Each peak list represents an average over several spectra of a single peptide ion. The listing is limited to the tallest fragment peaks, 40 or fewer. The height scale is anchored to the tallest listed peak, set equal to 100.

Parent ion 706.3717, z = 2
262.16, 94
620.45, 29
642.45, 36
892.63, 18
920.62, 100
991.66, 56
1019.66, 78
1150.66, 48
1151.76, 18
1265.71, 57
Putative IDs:
  RPPVAVDGQVMDK [90%]
Calculated mass: 1410.7289 Da | Bond coverage: 4 of 12 | Order taken from the database: R1-Q9
Interpreted peaks: 262.16 y2 | 620.45 b6 or y5 | 892.63 a9 | 920.62 b9 | 991.66 a10 | 1019.66 b10 | 1150.66 b11 | 1151.76 b11+i | 1265.71 b12

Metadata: The sample comes from Zea mays. Fragmentation = HCD. Expect fragment mass errors of up to 0.5 m/z.